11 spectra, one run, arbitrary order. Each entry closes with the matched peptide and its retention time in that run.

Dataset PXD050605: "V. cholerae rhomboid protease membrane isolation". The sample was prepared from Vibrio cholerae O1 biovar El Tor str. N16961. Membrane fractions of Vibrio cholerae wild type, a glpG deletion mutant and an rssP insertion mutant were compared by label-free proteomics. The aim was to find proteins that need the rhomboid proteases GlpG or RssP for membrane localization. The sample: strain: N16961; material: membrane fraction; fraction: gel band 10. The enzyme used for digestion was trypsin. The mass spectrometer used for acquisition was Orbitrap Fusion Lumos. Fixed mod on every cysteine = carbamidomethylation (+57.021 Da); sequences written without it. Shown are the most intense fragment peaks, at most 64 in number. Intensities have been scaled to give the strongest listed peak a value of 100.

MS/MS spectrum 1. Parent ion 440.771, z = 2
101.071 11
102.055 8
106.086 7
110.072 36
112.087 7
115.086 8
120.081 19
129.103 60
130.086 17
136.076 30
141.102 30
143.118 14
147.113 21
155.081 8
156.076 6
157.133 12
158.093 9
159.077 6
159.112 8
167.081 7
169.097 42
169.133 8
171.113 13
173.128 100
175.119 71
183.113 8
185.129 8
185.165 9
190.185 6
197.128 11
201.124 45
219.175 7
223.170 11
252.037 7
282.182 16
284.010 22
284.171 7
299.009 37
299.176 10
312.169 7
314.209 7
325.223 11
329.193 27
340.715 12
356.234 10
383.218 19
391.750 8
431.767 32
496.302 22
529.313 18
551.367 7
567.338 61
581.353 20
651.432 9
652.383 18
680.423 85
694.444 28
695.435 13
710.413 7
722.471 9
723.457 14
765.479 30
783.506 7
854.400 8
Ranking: {"TVIAIAHR": "near certain, 99%"}
Identified fragments: 173.128: a2, 680.423: y6, 175.119: y1, 567.338: y5, 201.124: b2, 110.072: imm. H, 431.767: parent-18^2+, 496.302: y4, 383.218: y3, 157.133: internal IA-28, 340.715: y6^2+, 158.093: y1-17, 185.129: internal IA, 183.113: b2-18, 314.209: b3, 284.171: y5^2+, 112.087: imm. R-17
Recorded at 13.7 min

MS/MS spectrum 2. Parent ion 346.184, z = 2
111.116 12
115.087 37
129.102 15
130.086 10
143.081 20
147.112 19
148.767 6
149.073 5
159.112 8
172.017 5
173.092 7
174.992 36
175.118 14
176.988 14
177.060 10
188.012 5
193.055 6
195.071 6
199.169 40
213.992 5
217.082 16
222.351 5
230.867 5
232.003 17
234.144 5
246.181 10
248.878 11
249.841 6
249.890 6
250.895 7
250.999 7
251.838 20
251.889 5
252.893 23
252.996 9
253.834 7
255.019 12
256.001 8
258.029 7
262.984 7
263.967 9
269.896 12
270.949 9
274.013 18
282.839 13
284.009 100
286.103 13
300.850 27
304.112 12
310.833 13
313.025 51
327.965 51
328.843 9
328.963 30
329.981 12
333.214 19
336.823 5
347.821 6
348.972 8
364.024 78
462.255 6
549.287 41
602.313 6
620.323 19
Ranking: {"AASESVK": "near certain, 99%"}
Identified fragments: 549.287: y5, 115.087: a2, 143.081: b2, 333.214: y3, 147.112: y1, 620.323: y6, 129.102: y1-18, 246.181: y2, 130.086: y1-17, 462.255: y4, 602.313: y6-18
Recorded at 9.5 min

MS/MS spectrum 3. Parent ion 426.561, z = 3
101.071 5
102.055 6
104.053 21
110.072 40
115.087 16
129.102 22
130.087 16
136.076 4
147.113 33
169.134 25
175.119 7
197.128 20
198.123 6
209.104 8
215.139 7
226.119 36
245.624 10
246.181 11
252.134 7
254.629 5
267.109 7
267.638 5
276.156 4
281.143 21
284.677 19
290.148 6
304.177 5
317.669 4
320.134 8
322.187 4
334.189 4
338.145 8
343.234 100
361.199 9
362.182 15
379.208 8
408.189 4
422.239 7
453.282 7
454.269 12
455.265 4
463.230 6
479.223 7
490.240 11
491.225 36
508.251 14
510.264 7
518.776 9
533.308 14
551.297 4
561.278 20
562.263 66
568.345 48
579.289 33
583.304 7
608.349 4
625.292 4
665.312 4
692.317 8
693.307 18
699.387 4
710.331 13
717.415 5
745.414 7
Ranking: {"QIHEAMPQPVK": "near certain, 99%"}
Identified fragments: 343.234: y3, 562.263: b5-17, 568.345: y5, 110.072: imm. H, 491.225: b4-17, 226.119: internal PQ, 147.113: y1, 579.289: b5, 169.134: internal PV-28, 129.102: y1-18, 281.143: b5-18^2+, 104.053: imm. M, 561.278: b5-18, 197.128: internal PV, 284.677: y5^2+, 693.307: b6-17, 130.087: y1-17, 362.182: b3-17, 508.251: b4, 710.331: b6, 454.269: y4-17, 490.240: b4-18, 246.181: y2, 245.624: b4-18^2+, 361.199: b3-18, 338.145: internal HEA, 379.208: b3, 692.317: b6-18, 320.134: internal HEA-18, 422.239: internal PQPV, 453.282: y4-18, 267.109: internal HE, 102.055: imm. E, 198.123: internal PQ-28, 290.148: b5^2+, 254.629: b4^2+, 101.071: a1, 699.387: y6, 551.297: a5
Recorded at 14.2 min

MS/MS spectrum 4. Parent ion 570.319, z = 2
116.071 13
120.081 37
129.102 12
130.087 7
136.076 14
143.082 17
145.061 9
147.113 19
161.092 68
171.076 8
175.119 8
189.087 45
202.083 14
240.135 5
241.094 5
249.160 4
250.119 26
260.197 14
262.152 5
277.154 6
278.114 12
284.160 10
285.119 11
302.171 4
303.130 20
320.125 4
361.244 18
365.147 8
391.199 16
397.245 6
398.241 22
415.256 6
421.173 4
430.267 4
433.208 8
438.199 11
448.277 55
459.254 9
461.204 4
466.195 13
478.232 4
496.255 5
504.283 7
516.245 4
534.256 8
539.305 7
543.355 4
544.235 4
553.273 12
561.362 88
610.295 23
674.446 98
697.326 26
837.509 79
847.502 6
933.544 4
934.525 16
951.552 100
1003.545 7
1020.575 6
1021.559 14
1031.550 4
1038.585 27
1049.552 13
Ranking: {"TSNYLLSTLK": "near certain, 99%"}
Identified fragments: 951.552: y8, 674.446: y6, 561.362: y5, 837.509: y7, 161.092: a2, 448.277: y4, 189.087: b2, 1038.585: y9, 250.119: internal NY-28, 303.130: b3, 147.113: y1, 361.244: y3, 391.199: internal NYL, 934.525: y8-17, 136.076: imm. Y, 1021.559: y9-17, 260.197: y2, 202.083: internal SN, 466.195: b4, 278.114: internal NY, 129.102: y1-18, 438.199: a4, 285.119: b3-18, 284.160: internal LST-18, 171.076: b2-18, 365.147: internal SNY, 130.087: y1-17, 504.283: internal NYLL, 415.256: internal LLST, 1020.575: y9-18, 277.154: internal YL, 543.355: y5-18, 933.544: y8-18, 302.171: internal LST, 478.232: internal SNYL, 249.160: internal YL-28, 430.267: y4-18
Recorded at 21.1 min

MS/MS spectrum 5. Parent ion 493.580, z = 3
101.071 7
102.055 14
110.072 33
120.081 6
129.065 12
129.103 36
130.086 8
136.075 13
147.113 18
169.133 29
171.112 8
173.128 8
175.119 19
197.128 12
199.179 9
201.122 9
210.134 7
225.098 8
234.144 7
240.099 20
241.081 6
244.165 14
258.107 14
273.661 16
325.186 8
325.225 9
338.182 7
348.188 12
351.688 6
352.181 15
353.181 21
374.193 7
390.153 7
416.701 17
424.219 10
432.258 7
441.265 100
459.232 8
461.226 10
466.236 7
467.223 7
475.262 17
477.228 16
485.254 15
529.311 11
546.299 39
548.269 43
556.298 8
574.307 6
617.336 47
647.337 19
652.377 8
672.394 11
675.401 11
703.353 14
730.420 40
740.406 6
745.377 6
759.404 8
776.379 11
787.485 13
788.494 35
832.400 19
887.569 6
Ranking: {"VHHSIEEVAENSK": "near certain, 99%"}
Identified fragments: 548.269: y5, 129.103: y1-18, 110.072: imm. H, 647.337: y6, 832.400: b7, 147.113: y1, 416.701: b7^2+, 477.228: y4, 352.181: b6^2+, 703.353: b6, 102.055: imm. E, 348.188: y3, 776.379: y7, 461.226: b4, 130.086: y1-17, 556.298: b5-18, 374.193: b3, 338.182: internal HSI, 467.223: internal HSIE, 234.144: y2, 466.236: b8^2+, 574.307: b5
Recorded at 13.7 min

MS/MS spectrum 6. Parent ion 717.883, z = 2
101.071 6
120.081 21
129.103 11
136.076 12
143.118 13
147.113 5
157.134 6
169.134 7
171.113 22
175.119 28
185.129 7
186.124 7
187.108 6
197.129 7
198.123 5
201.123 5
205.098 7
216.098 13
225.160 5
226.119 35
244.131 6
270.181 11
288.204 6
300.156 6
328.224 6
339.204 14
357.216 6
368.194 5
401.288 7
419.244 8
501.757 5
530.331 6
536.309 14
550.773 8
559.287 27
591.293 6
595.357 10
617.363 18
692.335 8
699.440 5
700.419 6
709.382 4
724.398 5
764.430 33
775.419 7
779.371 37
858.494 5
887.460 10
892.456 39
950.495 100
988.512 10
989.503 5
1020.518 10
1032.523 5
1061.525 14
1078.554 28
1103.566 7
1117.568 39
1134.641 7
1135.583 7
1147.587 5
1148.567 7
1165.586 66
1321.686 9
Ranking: {"LGVSQGEFSELLR": "near certain, 99%"}
Identified fragments: 950.495: y8, 1165.586: y10, 226.119: internal GVS-18, 764.430: y6, 175.119: y1, 1078.554: y9, 171.113: b2, 120.081: imm. F, 617.363: y5, 1061.525: y9-17, 339.204: b4-18, 216.098: internal SQ, 143.118: a2, 270.181: b3, 1321.686: y12, 401.288: y3, 1148.567: y10-17, 187.108: internal VS, 101.071: imm. Q, 244.131: internal GVS, 530.331: y4, 288.204: y2, 357.216: b4
Recorded at 22.5 min

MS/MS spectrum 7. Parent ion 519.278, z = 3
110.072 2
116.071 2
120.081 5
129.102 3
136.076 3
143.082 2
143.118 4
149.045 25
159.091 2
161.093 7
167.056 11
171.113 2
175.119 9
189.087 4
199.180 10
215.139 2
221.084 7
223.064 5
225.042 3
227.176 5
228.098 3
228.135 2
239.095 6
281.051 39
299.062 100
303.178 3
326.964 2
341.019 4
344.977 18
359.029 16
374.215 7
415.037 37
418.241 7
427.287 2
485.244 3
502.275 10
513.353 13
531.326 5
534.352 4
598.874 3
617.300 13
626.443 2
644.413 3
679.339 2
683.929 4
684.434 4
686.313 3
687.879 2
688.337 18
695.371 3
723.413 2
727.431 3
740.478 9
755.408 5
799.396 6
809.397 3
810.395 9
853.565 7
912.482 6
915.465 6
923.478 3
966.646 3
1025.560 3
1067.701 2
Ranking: {"ILEWVGGIADQAQR": "near certain, 99%"}
Identified fragments: 688.337: y6, 617.300: y5, 199.180: a2, 502.275: y4, 175.119: y1, 374.215: y3, 915.465: y9, 227.176: b2, 755.408: b7, 485.244: y4-17, 303.178: y2, 159.091: imm. W
Recorded at 22.3 min

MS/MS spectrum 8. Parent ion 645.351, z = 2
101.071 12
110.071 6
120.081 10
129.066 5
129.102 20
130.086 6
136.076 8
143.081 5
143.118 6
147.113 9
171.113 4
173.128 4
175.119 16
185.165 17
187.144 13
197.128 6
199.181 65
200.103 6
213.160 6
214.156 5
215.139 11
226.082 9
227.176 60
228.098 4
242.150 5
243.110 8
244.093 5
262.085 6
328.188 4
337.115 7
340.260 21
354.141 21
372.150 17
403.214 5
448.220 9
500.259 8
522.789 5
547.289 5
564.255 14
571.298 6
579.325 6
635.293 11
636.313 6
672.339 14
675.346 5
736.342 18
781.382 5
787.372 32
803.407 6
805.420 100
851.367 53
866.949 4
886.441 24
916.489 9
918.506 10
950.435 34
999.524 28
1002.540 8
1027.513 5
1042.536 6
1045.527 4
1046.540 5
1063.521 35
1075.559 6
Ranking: {"LILVDTAGM(ox)GQR": "near certain, 99%"}
Identified fragments: 199.181: a2, 227.176: b2, 851.367: y8, 1063.521: y10, 950.435: y9, 787.372: y8-64, 999.524: y10-64, 886.441: y9-64, 340.260: b3, 736.342: y7, 175.119: y1, 564.255: y5, 672.339: y7-64, 101.071: imm. Q, 635.293: y6, 500.259: y5-64, 571.298: y6-64, 262.085: internal GM(ox)G, 328.188: internal LVD
Recorded at 18.5 min

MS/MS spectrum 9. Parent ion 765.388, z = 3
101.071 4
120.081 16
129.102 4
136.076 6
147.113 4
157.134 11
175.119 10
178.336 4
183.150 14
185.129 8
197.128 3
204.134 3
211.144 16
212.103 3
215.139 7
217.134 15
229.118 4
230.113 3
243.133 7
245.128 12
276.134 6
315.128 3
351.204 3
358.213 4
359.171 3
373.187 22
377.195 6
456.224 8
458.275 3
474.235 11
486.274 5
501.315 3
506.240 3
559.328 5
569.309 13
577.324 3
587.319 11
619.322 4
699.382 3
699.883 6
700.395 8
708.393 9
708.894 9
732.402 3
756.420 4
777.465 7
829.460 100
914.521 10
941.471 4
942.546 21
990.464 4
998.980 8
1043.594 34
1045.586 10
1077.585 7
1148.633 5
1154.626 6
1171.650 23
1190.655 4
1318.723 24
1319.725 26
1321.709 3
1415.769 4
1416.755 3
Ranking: {"ALIDGDFNEELYHYINVLR": "near certain, 99%"}
Identified fragments: 1319.725: y10, 120.081: imm. F, 157.134: a2, 587.319: y9-17^2+, 914.521: y7, 175.119: y1, 998.980: y16^2+, 185.129: b2, 1077.585: y8, 777.465: y6, 136.076: imm. Y, 1190.655: y9, 990.464: y16-17^2+, 941.471: y15^2+, 501.315: y4
Further peaks fit a co-eluting peptide: IPFQTLPLIEAMR (2+, m/z 764.93): 211.144: b2, 358.213: b3, 377.195: y3, 486.274: b4, 506.240: y4, 619.322: y5, 829.460: y7, 942.546: y8, 1043.594: y9, 1171.650: y10, 1318.723: y11, 1415.769: y12
Recorded at 24.1 min

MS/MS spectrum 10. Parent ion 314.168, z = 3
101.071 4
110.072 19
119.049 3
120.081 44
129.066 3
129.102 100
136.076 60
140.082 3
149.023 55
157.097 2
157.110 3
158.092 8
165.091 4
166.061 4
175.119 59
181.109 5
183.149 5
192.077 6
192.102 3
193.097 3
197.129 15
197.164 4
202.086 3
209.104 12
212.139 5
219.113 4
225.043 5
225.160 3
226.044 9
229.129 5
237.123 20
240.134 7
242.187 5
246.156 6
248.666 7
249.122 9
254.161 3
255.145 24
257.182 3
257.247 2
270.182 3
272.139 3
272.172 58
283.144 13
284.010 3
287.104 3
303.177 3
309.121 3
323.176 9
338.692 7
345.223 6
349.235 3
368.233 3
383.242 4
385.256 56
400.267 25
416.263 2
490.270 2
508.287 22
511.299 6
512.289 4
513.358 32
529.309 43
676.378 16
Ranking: {"TYFEKPR": "near certain, 99%"}
Identified fragments: 136.076: imm. Y, 175.119: y1, 272.172: y2, 120.081: imm. F, 529.309: y4, 400.267: y3, 255.145: y2-17, 237.123: a2, 676.378: y5, 158.092: y1-17, 338.692: y5^2+, 511.299: y4-18, 383.242: y3-17, 157.110: y1-18, 254.161: y2-18
Recorded at 13.2 min

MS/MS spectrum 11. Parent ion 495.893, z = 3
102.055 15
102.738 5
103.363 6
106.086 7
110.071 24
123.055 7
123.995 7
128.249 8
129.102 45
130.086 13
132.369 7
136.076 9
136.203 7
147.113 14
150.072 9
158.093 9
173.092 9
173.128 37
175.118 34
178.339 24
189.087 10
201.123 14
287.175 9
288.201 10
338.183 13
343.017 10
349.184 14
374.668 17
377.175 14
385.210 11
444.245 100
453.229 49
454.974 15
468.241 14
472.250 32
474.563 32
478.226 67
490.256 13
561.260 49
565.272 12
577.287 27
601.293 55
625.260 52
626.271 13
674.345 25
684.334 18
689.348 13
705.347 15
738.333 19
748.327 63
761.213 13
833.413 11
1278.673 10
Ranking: {"RVTDEM(ox)LM(ox)ESSR": "near certain, 99%"}
Identified fragments: 478.226: y4, 748.327: b6, 601.293: b5, 625.260: y5, 561.260: y5-64, 175.118: y1, 474.563: parent-64^3+, 472.250: b4, 674.345: y6-64, 684.334: b6-64, 374.668: b6^2+, 102.055: imm. E, 349.184: y3, 158.093: y1-17
Recorded at 12.8 min